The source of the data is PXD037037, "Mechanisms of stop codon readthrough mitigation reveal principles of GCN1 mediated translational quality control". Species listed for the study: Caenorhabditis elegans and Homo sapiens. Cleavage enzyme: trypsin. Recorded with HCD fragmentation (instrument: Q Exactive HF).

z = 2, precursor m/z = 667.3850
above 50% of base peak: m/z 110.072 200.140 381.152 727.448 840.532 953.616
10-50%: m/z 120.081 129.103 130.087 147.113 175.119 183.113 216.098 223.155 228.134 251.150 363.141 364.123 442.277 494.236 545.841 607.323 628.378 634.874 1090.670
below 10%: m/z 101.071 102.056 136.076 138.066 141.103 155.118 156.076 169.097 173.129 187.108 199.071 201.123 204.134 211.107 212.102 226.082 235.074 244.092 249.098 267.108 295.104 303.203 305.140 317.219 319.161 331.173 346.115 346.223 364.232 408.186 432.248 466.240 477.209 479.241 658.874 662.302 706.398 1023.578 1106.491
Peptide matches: {"NEHLIVK[+58.0055]GPIR": "medium"}
Ion assignments:
102.056,immonium E
110.072,immonium H
175.119,y1
216.098,a2
223.155,int. HL-CO
226.082,b2-H2O
244.092,b2
249.098,int. EH-H2O
251.150,int. HL
267.108,int. EH
363.141,b3-H2O
364.123,b3-NH3
364.232,y6++
381.152,b3
442.277,y4
466.240,a4
477.209,b4-NH3
494.236,b4
545.841,y9++
607.323,b5
628.378,y5
658.874,prec-NH3++
727.448,y6
840.532,y7
953.616,y8
1090.670,y9